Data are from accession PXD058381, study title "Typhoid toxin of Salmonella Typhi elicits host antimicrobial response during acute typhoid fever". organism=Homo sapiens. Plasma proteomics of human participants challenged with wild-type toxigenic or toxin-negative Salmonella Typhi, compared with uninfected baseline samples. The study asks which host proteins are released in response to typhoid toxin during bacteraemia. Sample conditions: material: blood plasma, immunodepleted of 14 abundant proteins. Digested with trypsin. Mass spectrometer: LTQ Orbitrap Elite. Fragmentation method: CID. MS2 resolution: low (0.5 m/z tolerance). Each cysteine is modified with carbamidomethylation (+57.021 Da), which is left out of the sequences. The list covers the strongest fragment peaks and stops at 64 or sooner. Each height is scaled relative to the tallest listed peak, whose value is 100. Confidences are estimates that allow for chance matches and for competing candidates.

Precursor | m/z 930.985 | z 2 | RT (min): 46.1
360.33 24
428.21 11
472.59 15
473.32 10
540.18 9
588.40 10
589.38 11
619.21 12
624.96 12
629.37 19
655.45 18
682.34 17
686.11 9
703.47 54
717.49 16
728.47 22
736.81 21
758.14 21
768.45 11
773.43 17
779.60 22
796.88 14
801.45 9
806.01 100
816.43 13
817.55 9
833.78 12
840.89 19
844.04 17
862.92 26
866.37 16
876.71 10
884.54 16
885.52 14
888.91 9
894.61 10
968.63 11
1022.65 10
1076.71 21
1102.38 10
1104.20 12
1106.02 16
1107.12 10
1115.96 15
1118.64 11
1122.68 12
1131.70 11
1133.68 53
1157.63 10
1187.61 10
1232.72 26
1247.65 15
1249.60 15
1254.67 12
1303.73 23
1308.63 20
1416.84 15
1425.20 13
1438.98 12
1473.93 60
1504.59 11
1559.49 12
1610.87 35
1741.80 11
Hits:
- LHHGLAVFQDEGAEPLK 0.99
Modified residues: none; Share of listed intensity explained: 36%; Bond coverage: 9 of 16; Observed mass: 1859.955 Da; Cleavage: one end was not made by the enzyme; Order taken from the database: L1-H2, F8-D10, G12-P15, L16-K17
Assigned peaks: a3 (360.33), b6 (629.37), b7 (728.47), b15++ (801.45), y15++ (806.01), b10 (1118.64), y10 (1133.68), y11 (1232.72), b11 (1247.65), y12 (1303.73), y13 (1416.84), y14 (1473.93), y15 (1610.87)